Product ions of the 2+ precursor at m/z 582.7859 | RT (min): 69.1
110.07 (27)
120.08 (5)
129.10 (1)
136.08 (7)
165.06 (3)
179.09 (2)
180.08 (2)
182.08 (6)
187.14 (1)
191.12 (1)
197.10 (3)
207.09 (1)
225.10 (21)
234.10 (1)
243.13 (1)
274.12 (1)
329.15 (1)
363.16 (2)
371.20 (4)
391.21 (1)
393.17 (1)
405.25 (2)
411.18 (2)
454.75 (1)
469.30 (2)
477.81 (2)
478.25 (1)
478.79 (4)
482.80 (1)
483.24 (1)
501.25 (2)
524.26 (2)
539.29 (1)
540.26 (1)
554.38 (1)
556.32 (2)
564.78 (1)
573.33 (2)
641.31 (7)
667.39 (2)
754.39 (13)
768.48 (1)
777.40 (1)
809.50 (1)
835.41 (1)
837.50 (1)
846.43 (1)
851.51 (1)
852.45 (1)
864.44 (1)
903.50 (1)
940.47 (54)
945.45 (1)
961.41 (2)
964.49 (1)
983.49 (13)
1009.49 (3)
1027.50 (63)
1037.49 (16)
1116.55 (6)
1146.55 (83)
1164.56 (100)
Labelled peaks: 182.08 y1 +Y, 540.26 y4 +RAM, 641.31 y5 +T, 754.39 y6 +L, 940.47 y7 +W, 1027.50 y8 +S, 225.10 b2 +HS, 411.18 b3 +W, 524.26 b4 +L, 391.21 b6 2+ +TR, 852.45 b7 +A, 983.49 b8 +M, 1009.49 y8-H2O, 207.09 b2-H2O, 393.17 b3-H2O, 483.24 b8-H2O 2+, 197.10 a2, 1164.56 precursor, 274.12 internal SW, 110.07 immonium H, 136.08 immonium Y
Sequence: HSWLTRAMY
ID confidence: firm
Calculated mass: 1163.5546 Da; Explained intensity: 66%; Bonds covered: 8 of 8; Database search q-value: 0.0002; Protein match: Proteasome subunit beta type-4 (PSMB4, P28070); Position in protein: 134-142; Species: Homo sapiens; Observed mass: 1163.557 Da

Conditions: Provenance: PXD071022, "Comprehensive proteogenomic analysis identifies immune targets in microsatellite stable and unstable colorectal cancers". This one is from Homo sapiens. Keep in mind that nobody digested this sample with a protease before measuring it. Analysis was carried out on Orbitrap Ascend.